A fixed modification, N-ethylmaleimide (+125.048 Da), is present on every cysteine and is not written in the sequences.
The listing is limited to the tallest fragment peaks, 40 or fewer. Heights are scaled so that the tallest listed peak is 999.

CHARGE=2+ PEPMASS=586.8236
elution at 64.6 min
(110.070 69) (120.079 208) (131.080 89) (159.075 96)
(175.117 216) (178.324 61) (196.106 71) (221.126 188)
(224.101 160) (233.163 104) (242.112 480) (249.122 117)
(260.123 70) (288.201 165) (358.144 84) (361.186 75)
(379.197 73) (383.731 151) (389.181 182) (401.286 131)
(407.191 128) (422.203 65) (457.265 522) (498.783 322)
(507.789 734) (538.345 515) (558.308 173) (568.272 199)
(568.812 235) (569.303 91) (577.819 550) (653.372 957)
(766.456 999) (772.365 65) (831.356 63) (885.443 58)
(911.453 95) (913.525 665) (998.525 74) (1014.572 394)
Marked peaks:
175.12	y1
288.20	y2
401.29	y3
538.35	y4
653.37	y5
766.46	y6
383.73	y6^2+
913.53	y7
457.27	y7^2+
1014.57	y8
507.79	y8^2+
558.31	y9^2+
159.08	b2
260.12	b3
407.19	b4
772.37	b7
885.44	b8
998.53	b9
498.78	y8-H2O^2+
242.11	b3-H2O
389.18	b4-H2O
131.08	a2
379.20	a4
577.82	p-H2O^2+
221.13	int. TF-CO
249.12	int. TF
110.07	imm H
120.08	imm F
First choice: GTTFIDHLLR
Estimated probability: 85%
Lower-ranked matches: GTTFIDHILR [10%]
Leucine and isoleucine cannot be told apart here.
Modified residues: none | Error: -2.0 ppm | Precursor neutral mass: 1171.633 Da

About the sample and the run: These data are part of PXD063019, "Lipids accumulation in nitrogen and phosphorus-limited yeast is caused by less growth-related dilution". Species in the dataset: Yarrowia lipolytica and Rhodotorula toruloides. Cleavage enzyme: trypsin. Dissociation method: HCD.